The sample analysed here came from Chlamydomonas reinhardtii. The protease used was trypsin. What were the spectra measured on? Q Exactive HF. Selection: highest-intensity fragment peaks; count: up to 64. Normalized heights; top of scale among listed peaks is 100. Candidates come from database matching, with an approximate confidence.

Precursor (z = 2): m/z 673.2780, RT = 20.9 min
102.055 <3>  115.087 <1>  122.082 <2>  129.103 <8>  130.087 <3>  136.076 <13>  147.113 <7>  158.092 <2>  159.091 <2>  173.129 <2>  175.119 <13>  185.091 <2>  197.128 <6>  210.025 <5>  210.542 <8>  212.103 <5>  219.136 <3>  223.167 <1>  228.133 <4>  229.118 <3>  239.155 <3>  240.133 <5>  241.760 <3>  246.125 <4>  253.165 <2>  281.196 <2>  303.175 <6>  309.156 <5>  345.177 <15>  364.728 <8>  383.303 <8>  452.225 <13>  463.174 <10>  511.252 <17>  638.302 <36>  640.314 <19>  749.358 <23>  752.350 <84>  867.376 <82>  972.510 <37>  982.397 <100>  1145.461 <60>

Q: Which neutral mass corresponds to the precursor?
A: It comes to 1344.541 Da, via (m/z − 1.00728) × 2.

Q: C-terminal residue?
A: Residue: arginine (R).

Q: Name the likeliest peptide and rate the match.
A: AEYDDNWNYR (confidence 99%)

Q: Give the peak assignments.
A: imm E at 102.06, imm Y at 136.08, y1-NH3 at 158.09, imm W at 159.09, y1 at 175.12, y3 at 452.23, y4 at 638.30, y5 at 752.35, y6 at 867.38, y7 at 982.40, y8 at 1145.46

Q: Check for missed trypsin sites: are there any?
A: Missed sites: 0.

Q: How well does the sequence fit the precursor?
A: The calculated value is m/z 673.2758, and the resulting error is +3.2 ppm.